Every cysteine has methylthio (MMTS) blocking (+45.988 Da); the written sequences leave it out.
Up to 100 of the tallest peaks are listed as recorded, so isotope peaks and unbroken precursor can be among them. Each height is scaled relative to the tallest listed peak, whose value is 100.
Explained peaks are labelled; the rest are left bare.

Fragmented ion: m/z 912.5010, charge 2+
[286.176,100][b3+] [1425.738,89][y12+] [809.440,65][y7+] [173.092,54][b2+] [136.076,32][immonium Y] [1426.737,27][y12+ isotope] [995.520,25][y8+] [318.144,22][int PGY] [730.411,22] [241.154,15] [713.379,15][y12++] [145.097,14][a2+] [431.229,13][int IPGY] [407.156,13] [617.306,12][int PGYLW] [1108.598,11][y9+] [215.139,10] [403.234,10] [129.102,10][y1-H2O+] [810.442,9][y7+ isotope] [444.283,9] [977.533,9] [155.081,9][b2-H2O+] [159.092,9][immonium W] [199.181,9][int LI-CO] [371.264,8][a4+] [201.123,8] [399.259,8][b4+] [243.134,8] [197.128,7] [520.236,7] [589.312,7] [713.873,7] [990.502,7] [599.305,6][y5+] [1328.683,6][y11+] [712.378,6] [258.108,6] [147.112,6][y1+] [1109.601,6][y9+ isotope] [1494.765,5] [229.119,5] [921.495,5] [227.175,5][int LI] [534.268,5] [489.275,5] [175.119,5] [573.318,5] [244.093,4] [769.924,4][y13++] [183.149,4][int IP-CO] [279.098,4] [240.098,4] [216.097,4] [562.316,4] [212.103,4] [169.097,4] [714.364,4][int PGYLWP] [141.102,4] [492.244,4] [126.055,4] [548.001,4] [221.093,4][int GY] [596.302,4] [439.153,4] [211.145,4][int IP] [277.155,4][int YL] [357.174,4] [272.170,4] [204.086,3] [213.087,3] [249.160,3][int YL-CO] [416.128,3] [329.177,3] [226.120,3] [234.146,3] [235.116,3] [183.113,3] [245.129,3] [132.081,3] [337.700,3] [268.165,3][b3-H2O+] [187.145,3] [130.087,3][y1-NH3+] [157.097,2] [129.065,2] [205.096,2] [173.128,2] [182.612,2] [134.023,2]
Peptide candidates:
1. TALIPGYLWPLYSTTK (confidence 0.99)
Modifications: none | Chemical formula: C89H134N18O23 | Error: +0.3 ppm | Matched intensity: 67% | Bonds covered: 9 of 15 | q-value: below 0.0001 | Source protein: 15-hydroxyprostaglandin dehydrogenase [NAD(+)] (LOC103508305, A0A1S4EAP3) | Neutral mass: 1822.987 Da | Residues whose order the peaks leave open: T1-A2, G6-Y7, P10-L11, Y12-T15

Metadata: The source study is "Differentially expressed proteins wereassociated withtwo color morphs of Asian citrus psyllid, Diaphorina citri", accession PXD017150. Origin (species): Diaphorina citri. enzyme=trypsin. Source instrument: Q Exactive.